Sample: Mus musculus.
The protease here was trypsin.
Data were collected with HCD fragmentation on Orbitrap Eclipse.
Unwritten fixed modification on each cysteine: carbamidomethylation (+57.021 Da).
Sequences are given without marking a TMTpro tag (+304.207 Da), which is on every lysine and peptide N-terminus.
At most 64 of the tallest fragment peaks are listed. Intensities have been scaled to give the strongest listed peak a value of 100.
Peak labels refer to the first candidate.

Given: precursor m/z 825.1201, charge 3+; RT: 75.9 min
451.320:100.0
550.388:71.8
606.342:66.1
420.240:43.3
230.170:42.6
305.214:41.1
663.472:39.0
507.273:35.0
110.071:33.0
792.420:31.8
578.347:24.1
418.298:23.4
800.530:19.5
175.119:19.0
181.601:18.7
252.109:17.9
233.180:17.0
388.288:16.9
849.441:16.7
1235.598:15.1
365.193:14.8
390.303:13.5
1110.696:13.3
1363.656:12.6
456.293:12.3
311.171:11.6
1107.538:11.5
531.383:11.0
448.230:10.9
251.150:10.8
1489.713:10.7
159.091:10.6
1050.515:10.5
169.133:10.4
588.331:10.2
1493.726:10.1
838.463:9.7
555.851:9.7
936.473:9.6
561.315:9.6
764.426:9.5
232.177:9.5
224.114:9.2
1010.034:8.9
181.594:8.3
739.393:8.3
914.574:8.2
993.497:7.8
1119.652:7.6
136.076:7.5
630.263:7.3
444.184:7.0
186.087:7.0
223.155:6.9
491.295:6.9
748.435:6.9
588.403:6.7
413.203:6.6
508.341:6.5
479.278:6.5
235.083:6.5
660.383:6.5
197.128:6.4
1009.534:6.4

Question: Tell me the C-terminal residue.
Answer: K (lysine).

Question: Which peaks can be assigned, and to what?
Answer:
451.32 y1
550.39 y2
663.47 y3
800.53 y4
914.57 y5
1110.70 y7
555.85 y7++
420.24 b1
507.27 b2
606.34 b3
792.42 b4
849.44 b5
936.47 b6
993.50 b7
1050.52 b8
1107.54 b9
1235.60 b10
1363.66 b11
588.33 b3-H2O
479.28 a2
578.35 a3
764.43 a4
169.13 int. PV-CO
186.09 int. GQ
197.13 int. PV
223.16 int. HL-CO
224.11 int. NH-CO
251.15 int. HL
252.11 int. NH
311.17 int. PVN
365.19 int. NHL
448.23 int. PVNH
561.32 int. PVNHL
660.38 int. PVNHLV
110.07 imm(H)
159.09 imm(W)
305.21 cleaved tag

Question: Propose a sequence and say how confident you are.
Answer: DSVWGSGGGQQPVNHLVK
ID confidence: very high, 99%

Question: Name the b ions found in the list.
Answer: b1, b2, b3, b4, b5, b6, b7, b8, b9, b10 and b11.

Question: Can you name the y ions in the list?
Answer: y1, y2, y3, y4, y5 and y7.

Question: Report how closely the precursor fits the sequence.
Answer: From the calculated m/z, 825.1196, an error of +0.6 ppm follows.

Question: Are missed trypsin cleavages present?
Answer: None were missed.